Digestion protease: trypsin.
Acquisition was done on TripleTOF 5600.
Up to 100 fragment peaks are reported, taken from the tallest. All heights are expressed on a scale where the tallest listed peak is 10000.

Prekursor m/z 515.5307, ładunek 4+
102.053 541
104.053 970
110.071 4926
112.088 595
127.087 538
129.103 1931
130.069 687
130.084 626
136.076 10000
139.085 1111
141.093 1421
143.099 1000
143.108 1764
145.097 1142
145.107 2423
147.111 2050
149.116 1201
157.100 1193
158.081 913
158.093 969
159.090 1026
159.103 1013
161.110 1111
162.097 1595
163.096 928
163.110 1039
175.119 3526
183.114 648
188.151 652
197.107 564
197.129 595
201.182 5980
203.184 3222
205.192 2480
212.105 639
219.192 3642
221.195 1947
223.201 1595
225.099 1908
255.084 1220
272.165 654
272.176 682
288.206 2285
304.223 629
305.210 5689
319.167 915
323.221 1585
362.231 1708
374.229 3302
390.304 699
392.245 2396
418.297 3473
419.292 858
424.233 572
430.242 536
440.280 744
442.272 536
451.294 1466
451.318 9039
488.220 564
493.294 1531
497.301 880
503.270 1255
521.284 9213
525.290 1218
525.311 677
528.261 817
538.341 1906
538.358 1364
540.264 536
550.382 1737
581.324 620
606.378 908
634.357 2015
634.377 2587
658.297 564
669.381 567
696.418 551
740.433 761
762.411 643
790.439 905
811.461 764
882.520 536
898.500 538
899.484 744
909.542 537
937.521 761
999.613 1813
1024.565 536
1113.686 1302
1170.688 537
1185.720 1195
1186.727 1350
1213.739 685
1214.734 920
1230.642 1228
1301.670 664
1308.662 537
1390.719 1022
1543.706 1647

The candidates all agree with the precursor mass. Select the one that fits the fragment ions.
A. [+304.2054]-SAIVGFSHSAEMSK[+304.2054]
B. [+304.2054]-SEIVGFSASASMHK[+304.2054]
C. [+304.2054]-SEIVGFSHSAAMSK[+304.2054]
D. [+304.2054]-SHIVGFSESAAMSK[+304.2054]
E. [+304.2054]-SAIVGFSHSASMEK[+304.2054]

C, i.e. [+304.2054]-SEIVGFSHSAAMSK[+304.2054].

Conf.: 0.99
Fragment ions: 104.053: immonium M, 110.071: immonium H, 392.245: b1, 451.318: y1, 493.294: a2, 503.270: b2-H2O, 521.284: b2, 538.358: y2, 581.324: b8++, 606.378: a3, 634.377: b3, 669.381: y3, 740.433: y4, 811.461: y5, 898.500: y6, 909.542: a6, 937.521: b6, 1024.565: b7, 1230.642: b9-H2O, 1301.670: b10-H2O, 1308.662: y10-H2O, 1390.719: b11